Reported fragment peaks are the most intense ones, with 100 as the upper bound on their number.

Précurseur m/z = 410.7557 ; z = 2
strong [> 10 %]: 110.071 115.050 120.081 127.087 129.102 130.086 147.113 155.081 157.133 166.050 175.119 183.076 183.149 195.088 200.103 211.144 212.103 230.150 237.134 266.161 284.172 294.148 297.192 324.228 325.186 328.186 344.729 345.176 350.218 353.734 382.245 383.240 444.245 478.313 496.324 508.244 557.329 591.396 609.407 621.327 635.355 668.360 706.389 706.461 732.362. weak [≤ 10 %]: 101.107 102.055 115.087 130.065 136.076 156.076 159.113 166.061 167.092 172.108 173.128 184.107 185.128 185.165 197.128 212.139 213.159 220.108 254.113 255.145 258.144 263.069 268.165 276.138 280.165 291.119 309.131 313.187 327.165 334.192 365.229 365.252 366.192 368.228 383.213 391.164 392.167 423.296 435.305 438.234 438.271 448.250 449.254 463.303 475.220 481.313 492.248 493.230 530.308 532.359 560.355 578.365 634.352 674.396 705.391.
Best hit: NPILHVK
Chance of being right: 65%
Other candidates: NPILVHK, probability 30%
The peaks leave doubt about the order of one residue pair.
Observed mass: 819.497 Da
Peak identities (best match):
- 101.107: immonium K
- 110.071: immonium H
- 129.102: y1-H2O+
- 130.086: y1-NH3+
- 147.113: y1+
- 184.107: a2+
- 212.103: b2+
- 297.192: a3+
- 324.228: int PIL
- 325.186: b3+
- 350.218: int LHV
- 353.734: y6++
- 365.229: y3-H2O+
- 383.240: y3+
- 438.271: b4+
- 463.303: int ILHV
- 478.313: y4-H2O+
- 496.324: y4+
- 560.355: int PILHV
- 609.407: y5+
- 674.396: b6+
- 706.461: y6+

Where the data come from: The digesting enzyme was trypsin. Data acquired on Q Exactive HF-X.